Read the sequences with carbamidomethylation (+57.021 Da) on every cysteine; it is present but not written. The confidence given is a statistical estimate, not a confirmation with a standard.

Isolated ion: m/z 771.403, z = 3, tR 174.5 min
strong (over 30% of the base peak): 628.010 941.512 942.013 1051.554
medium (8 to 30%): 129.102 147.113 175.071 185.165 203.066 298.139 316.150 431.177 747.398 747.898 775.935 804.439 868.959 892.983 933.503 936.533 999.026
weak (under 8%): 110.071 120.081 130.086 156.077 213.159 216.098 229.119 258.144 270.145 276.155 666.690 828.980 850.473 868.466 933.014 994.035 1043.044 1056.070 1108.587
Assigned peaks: 110.071 = Imm-H, 120.081 = Imm-F, 129.102 = y1-H2O, 130.086 = y1-NH3, 147.113 = y1, 175.071 = a2, 185.165 = int(LV-CO), 203.066 = b2, 213.159 = int(LV), 229.119 = int(LD), 258.144 = y2-H2O, 276.155 = y2, 298.139 = b3-H2O, 316.150 = b3, 431.177 = b4, 775.935 = y13++, 892.983 = y15++, 941.512 = y16++, 942.013 = y16++ M+1, 999.026 = y17++
Suggested sequence: DSLDPSFTHALRLVNQEIEK (90%)
Formula: C101H162N28O34; Protein match: KH domain-containing, RNA-binding, signal transduction-associated protein 3 (KHDRBS3, O75525); Location: 14-33; Organism: Homo sapiens; Order not shown by the fragments: D1-S2, S6-F7, T8-I18

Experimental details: The specimen is from Homo sapiens. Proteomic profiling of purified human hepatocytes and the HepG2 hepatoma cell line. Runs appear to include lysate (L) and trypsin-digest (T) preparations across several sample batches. Experimental condition: method: Q Exactive, LC-MS/MS. The sample was digested using trypsin. MS/MS fragmentation: HCD.